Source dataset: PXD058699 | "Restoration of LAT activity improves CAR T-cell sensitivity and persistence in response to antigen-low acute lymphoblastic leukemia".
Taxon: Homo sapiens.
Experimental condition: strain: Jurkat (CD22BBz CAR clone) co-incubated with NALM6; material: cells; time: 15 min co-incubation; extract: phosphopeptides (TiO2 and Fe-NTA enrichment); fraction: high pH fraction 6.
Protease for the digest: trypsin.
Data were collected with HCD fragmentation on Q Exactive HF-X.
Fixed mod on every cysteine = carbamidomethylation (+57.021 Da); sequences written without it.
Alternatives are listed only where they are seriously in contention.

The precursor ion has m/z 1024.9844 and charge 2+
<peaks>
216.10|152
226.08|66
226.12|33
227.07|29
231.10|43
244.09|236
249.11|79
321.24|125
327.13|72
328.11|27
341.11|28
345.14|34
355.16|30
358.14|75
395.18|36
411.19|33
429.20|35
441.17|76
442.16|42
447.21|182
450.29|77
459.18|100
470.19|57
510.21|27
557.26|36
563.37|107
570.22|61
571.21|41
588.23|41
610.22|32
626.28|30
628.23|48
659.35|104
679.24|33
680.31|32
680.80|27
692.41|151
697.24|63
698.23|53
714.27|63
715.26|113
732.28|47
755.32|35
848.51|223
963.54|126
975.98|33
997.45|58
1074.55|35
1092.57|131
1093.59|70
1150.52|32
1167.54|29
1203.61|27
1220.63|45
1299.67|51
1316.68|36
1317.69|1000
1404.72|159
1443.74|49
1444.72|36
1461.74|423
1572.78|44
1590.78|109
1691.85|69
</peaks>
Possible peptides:
  NENTEGSPQEDGVELEGLK(+4), probability 99%
Modifications: a SILAC label on K19 | Elemental formula: C83H129[2H]4N23O37 | Mass error: +2.9 ppm | Share of listed intensity explained: 81% | Bonds covered: 14 of 18 | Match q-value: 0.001 | Source protein: DNA topoisomerase 2-alpha (TOP2A, P11388) | Protein's organism: Homo sapiens | Neutral mass: 2047.954 Da
Fragment ions:
y3	321.24
y4	450.29
y5	563.37
y6	692.41
y8	848.51
y9	963.54
y10	1092.57
y11	1220.63
y12	1317.69
y12++	659.35
y13	1404.72
y14	1461.74
y15	1590.78
b2	244.09
b3	358.14
b4	459.18
b5	588.23
b7	732.28
y10-H2O	1074.55
y11-NH3	1203.61
y12-H2O	1299.67
y14-H2O	1443.74
y14-NH3	1444.72
y15-H2O	1572.78
b2-H2O	226.08
b2-NH3	227.07
b3-NH3	341.11
b4-H2O	441.17
b4-NH3	442.16
b5-H2O	570.22
b6-NH3	628.23
b7-H2O	714.27
b7-NH3	715.26
a2	216.10
int. PQ	226.12
int. TE	231.10
int. ENT-H2O	327.13
int. ENT	345.14
int. PQE	355.16
int. ELEG	429.20
int. PQED	470.19
int. PQEDGV	626.28